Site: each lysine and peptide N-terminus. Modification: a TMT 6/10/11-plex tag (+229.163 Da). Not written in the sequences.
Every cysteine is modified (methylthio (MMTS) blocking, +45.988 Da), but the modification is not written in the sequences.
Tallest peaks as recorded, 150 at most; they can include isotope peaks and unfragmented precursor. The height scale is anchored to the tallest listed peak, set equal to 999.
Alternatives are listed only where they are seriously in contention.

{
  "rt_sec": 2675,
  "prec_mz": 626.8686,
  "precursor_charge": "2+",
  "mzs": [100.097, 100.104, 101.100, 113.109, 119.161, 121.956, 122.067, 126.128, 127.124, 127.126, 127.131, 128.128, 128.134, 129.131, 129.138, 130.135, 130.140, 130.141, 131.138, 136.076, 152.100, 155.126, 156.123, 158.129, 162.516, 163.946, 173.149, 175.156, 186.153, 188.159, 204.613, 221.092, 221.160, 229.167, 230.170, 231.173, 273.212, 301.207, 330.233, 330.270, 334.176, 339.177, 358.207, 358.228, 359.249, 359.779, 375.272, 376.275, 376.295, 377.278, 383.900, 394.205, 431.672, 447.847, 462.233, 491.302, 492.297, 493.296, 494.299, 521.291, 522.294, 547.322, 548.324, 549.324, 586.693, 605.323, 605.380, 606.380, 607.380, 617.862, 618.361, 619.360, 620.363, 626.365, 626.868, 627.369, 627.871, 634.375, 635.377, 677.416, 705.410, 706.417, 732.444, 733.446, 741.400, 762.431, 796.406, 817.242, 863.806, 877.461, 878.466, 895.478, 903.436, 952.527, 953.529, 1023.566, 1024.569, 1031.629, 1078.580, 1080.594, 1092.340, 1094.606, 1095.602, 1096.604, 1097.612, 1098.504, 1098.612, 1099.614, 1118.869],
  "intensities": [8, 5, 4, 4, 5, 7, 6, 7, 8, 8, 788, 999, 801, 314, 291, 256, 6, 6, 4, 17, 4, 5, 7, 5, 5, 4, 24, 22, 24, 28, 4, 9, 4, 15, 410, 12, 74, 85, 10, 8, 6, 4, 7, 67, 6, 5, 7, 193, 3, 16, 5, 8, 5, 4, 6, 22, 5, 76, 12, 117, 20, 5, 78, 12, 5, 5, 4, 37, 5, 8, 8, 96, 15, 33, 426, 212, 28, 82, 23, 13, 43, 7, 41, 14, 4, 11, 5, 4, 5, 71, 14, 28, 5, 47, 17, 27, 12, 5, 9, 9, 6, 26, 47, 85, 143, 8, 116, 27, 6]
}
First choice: AGYLAGDK (confidence 0.99)
PTMs: only the fixed ones
Chemical formula: C51[13C]8H95N11[15N]2O16
Intensity explained: 87%
Bonds covered: 7 of 7
Measured neutral mass: 1251.723 Da
Order not shown by the fragments: none
Interpreted peaks: 128.128 reporter; 128.134 reporter; 127.131 reporter; 626.868 precursor(2+); 230.170 whole tag; 129.131 reporter; 129.138 reporter; 130.135 reporter; 627.369 precursor(2+) iso1; 376.275 y1; 521.291 b3; 619.360 y4; 301.207 b1; 634.375 b4; 548.324 y3; 493.296 a3; 273.212 a1; 877.461 b7; 358.228 b2; 952.527 y7; 705.410 b5; 732.444 y5; 606.380 a4; 627.871 precursor(2+) iso2; 635.377 b4 iso1; 491.302 y2; 522.294 b3 iso1; 953.529 y7 iso1; 136.076 immonium Y; 377.278 y1 iso1; 620.363 y4 iso1; 878.466 b7 iso1; 733.446 y5 iso1; 677.416 a5; 549.324 y3 iso1; 231.173 whole tag iso1; 494.299 a3 iso1; 762.431 b6; 330.233 a2; 221.092 internal GY; 127.126 reporter; 127.124 reporter; 617.862 precursor-18(2+); 618.361 precursor-18(2+) iso1; 126.128 reporter; 706.417 b5 iso1; 130.141 reporter; 359.249 y1-17; 130.140 reporter; 334.176 internal GYL; 607.380 a4 iso1; 131.138 reporter

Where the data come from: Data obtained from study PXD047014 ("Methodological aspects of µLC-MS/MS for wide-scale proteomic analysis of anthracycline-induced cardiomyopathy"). Organism(s): Oryctolagus cuniculus. Sample conditions: strain: New Zealand White; material: left ventricular myocardium; tmt channels: daunorubicin-treated and saline control, 3 animals each. enzyme=trypsin. Tandem mass spectra were obtained on Q Exactive by means of HCD fragmentation.